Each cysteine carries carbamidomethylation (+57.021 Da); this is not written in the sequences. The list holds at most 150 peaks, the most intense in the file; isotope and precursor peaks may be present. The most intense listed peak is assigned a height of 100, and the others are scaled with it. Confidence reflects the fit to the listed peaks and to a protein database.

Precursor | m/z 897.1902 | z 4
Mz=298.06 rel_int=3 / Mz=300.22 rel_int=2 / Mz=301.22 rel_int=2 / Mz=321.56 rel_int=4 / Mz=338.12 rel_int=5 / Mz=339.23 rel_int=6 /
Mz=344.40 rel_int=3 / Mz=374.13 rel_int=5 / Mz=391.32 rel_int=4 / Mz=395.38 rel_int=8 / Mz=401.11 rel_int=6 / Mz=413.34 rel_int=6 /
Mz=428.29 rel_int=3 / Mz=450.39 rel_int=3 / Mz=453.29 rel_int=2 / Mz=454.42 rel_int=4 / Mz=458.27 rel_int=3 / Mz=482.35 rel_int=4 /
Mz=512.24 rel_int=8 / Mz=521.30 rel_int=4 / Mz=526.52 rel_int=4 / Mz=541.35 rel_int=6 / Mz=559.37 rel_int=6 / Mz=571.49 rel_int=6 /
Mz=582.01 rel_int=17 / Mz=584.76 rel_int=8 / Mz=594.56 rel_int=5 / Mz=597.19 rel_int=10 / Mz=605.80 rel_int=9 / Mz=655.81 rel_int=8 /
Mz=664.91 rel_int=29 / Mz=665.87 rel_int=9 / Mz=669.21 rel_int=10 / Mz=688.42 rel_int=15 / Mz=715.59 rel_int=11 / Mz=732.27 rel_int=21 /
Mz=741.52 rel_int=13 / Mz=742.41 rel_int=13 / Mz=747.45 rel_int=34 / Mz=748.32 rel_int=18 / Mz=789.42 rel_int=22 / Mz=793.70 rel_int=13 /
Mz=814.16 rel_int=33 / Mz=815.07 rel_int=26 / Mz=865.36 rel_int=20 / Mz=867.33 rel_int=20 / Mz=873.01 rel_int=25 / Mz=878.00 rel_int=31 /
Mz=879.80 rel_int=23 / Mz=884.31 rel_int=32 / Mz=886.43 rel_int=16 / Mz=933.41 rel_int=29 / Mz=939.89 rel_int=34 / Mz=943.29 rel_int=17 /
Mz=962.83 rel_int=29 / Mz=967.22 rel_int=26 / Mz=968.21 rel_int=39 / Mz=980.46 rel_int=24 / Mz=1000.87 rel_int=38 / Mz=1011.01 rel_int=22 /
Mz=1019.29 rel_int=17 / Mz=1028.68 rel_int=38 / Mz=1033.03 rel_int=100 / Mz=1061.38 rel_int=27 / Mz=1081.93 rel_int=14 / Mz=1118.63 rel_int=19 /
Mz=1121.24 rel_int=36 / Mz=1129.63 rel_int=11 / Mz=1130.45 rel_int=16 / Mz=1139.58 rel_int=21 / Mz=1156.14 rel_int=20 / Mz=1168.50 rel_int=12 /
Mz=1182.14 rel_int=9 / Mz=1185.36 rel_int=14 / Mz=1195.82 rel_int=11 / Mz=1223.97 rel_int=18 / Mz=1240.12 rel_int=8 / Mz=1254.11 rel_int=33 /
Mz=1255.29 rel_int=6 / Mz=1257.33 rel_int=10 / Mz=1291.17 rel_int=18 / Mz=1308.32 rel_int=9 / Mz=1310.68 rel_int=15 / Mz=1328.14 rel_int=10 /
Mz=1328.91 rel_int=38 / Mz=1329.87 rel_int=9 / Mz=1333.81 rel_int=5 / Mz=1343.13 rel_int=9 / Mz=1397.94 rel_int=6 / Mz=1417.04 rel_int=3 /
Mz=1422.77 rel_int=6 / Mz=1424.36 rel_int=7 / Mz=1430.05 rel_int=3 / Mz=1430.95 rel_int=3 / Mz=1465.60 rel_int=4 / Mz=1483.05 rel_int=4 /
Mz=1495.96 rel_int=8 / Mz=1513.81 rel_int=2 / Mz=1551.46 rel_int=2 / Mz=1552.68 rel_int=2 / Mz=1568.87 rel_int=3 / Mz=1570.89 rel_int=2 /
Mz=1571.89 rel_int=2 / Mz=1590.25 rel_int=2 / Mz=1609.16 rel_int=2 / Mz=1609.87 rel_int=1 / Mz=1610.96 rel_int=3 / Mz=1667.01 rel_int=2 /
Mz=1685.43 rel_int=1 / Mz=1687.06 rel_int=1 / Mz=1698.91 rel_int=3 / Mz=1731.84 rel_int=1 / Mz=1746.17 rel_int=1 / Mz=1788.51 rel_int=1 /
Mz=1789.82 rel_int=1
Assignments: y4+ 559.37, y5+ 688.42, y6+ 789.42, y6++ 395.38, y9+ 1118.63, y11+ 1328.91, y11++ 664.91, y12++ 715.59, b16+ 1731.84, b20++ 1028.68, b22++ 1129.63, b26++ 1343.13, y4-H2O+ 541.35, b5-H2O+ 482.35, b19++ or y27+++ 980.46, y24++ or y11-H2O+ 1310.68, y11+ iso1 1329.87
Likeliest peptide: QTAAQFGDFHVMVNNAGLGPTTPIDTITEEQFK[Label:13C(6)15N(2)]
Assignment confidence: 90%
PTMs: a heavy SILAC label on K33
Precursor mass error: -0.6 ppm
Share of listed intensity explained: 18%
Backbone bonds with an ion: 9 of 32
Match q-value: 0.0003
From protein: Diacetyl reductase [(S)-acetoin forming] (butA, P66775)
Residues: 74-106
Order not fixed by the main ion series: Q1-A16, G17-P20, P23-I24, D25-T26, E30-K33

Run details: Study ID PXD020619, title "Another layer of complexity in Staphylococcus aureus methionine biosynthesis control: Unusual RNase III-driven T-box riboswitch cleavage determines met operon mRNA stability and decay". Source organism: Staphylococcus aureus subsp. aureus str. Newman. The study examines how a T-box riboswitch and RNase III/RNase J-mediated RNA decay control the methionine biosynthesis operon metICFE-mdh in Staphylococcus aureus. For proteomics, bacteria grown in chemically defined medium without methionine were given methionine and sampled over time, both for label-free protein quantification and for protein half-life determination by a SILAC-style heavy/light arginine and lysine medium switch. The sample: strain: Newman; material: cells; medium: chemically defined medium without methionine; treatment: methionine addition after methionine deprivation; dose: 10 mM methionine. enzyme=trypsin. Fragments were measured at unit resolution, so match them within 0.5 m/z.